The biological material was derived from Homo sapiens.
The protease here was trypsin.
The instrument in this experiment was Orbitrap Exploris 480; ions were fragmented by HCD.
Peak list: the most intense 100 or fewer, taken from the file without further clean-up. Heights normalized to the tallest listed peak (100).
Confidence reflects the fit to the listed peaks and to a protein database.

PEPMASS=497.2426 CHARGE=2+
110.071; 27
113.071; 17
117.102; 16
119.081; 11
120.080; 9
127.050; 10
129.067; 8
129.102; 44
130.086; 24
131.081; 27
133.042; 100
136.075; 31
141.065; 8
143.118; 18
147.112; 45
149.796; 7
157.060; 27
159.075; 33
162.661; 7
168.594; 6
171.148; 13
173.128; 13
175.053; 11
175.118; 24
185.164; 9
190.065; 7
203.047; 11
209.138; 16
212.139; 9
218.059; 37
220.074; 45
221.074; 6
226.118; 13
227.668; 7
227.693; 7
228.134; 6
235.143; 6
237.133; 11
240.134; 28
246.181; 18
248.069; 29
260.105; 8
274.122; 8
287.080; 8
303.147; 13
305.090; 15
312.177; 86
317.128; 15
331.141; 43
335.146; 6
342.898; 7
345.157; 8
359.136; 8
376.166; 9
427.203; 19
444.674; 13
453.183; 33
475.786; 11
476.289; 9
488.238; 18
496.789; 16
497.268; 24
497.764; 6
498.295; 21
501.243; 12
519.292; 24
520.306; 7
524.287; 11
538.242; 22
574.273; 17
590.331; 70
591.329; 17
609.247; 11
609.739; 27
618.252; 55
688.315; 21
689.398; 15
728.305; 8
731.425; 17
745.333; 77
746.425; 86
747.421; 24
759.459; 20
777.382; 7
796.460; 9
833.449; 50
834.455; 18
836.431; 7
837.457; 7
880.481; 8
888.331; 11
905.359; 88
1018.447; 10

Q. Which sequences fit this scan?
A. C[+57.0215]SGVAC[+57.0215]LVK
Estimated probability: 99%

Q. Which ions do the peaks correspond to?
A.
| m/z | ion |
|---|---|
| 129.102 | y1-H2O |
| 130.086 | y1-NH3 |
| 133.042 | a1 |
| 147.112 | y1 |
| 220.074 | a2 |
| 228.134 | int. GVA |
| 246.181 | y2 |
| 248.069 | b2 |
| 287.080 | b3-H2O |
| 305.090 | b3 |
| 331.141 | int. VAC[+57.0215] |
| 345.157 | int. AC[+57.0215]L |
| 488.238 | precursor-H2O²⁺ |
| 519.292 | y4 |
| 590.331 | y5 |
| 591.329 | y5+i |
| 689.398 | y6 |
| 746.425 | y7 |
| 833.449 | y8 |
| 834.455 | y8+i |
Probably mixed in: GTVC[+57.0215]GLC[+57.0215]GNFDHR, 3+, precursor 498.22. Ions: b2 159.075, y1 175.118, y2 312.177, y3 427.203, y4 574.273, y5 688.315, y6 745.333, y7 905.359, y8 1018.447